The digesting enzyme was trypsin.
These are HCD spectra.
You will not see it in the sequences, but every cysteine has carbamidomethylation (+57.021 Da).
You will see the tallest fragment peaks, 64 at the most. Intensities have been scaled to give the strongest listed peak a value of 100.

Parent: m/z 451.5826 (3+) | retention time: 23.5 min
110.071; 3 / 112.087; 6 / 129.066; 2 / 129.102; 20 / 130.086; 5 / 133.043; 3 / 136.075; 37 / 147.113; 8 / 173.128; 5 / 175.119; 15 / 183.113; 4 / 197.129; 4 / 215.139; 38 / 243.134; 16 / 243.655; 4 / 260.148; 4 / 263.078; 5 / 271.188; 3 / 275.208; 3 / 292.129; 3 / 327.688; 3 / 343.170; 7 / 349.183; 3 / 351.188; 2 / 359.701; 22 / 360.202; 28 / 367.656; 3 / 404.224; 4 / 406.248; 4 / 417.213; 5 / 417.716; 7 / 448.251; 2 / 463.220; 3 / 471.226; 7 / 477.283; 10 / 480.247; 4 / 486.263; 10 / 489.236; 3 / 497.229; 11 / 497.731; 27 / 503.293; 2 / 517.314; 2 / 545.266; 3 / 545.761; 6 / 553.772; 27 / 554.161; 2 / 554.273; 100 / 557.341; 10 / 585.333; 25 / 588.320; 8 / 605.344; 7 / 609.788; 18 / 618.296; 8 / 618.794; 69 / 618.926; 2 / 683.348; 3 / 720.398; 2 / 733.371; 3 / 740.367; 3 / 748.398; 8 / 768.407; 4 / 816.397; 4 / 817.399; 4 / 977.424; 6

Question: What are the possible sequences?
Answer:
1. ERLSVYQAMKK (confidence 98%)

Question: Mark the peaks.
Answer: imm(R-NH3) 112.09; y1-H2O 129.10; y1-NH3 130.09; imm(Y) 136.08; y1 147.11; y2 275.21; y3 406.25; y4 477.28; b4 486.26; a5 557.34; b5 585.33; y5-NH3 588.32; y5 605.34; a6 720.40; b6 748.40; y6 768.41

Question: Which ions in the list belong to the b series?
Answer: b4, b5 and b6.

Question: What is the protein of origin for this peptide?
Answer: Plectin (PLEC, Q15149, Homo sapiens), residues 4082 to 4092 (shared; other genes: 1).